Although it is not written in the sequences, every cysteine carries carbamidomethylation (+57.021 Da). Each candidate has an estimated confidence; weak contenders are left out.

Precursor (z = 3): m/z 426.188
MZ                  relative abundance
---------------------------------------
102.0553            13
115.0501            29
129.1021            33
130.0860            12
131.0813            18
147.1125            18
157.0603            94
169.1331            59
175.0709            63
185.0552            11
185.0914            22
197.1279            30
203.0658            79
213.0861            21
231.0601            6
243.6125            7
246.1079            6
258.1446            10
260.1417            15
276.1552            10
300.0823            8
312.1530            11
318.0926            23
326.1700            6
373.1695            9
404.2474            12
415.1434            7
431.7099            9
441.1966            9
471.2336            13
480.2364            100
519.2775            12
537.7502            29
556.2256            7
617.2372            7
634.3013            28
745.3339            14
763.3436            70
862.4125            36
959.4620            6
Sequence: SDDPVEDDKEK (high, 99%)
Modifications: none; Formula: C51H81N13O25; Intensity explained: 83%; Species: Homo sapiens; Precursor neutral mass: 1275.542 Da; Residues the ladder does not order: S1-D2
What each peak is:
* 147.1125 = y1+
* 276.1552 = y2+
* 404.2474 = y3+
* 519.2775 = y4+
* 260.1417 = y4++
* 634.3013 = y5+
* 763.3436 = y6+
* 862.4125 = y7+
* 431.7099 = y7++
* 959.4620 = y8+
* 480.2364 = y8++
* 537.7502 = y9++
* 203.0658 = b2+
* 318.0926 = b3+
* 415.1434 = b4+
* 129.1021 = y1-H2O+
* 130.0860 = y1-NH3+
* 258.1446 = y2-H2O+
* 745.3339 = y6-H2O+
* 373.1695 = y6-H2O++
* 471.2336 = y8-H2O++
* 185.0552 = b2-H2O+
* 300.0823 = b3-H2O+
* 175.0709 = a2+
* 169.1331 = int. PV-CO
* 185.0914 = int. DP-CO
* 197.1279 = int. PV
* 213.0861 = int. DP
* 231.0601 = int. DD
* 312.1530 = int. DPV
* 326.1700 = int. PVE
* 441.1966 = int. DPVE
* 556.2256 = int. PVEDD
* 102.0553 = immonium E

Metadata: Biological source: Homo sapiens. Sample details: strain: K562; treatment: none (nuclear proteome); extract: nuclear extract, FASP digest; method: label-free, SAX fractionation; fraction: SAX pH 3. Digestion was done with trypsin. The spectra were recorded with HCD fragmentation.